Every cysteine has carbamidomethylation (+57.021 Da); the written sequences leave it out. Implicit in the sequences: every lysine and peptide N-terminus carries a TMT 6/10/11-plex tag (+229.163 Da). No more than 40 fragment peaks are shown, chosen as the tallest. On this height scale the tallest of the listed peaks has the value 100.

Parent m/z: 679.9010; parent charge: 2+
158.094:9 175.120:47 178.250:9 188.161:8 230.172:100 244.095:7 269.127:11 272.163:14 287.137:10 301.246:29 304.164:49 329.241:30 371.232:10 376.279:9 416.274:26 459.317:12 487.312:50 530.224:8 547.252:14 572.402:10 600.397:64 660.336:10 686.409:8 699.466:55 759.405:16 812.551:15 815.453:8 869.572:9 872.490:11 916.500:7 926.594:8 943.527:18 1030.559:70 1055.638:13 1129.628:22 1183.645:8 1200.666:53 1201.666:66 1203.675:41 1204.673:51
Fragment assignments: 158.09: y1-17, 175.12: y1, 230.17: cleaved tag, 244.10: int(GGE), 272.16: int(SAI), 287.14: y2-17, 301.25: a1, 304.16: y2, 329.24: b1, 371.23: int(SAIV), 416.27: b2, 459.32: a3, 487.31: b3, 530.22: y5-17, 547.25: y5, 572.40: a4, 600.40: b4, 660.34: y6, 699.47: b5, 759.41: y7, 812.55: b6, 869.57: b7, 872.49: y8, 926.59: b8, 943.53: y9, 1030.56: y10, 1055.64: b9
Top hit: VSAIVLGGEER
Confidence: 0.99
PTMs: only the fixed ones
Chemical formula: C56[13C]4H104N15[15N]O19
Calculated monoisotopic mass: 1357.7768 Da
Mass error: +7.8 ppm
Share of listed intensity explained: 70%
Bonds covered: 10 of 10
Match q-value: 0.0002
Protein's organism: Desulfitobacterium hafniense
Precursor neutral mass: 1357.787 Da
Order not fixed by the main ion series: none

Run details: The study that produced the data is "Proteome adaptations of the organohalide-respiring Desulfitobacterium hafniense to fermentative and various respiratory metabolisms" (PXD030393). The sample was taken from Desulfitobacterium hafniense DCB-2. The proteins had been digested by trypsin. Mass spectrometer Orbitrap Fusion Lumos, fragmentation HCD.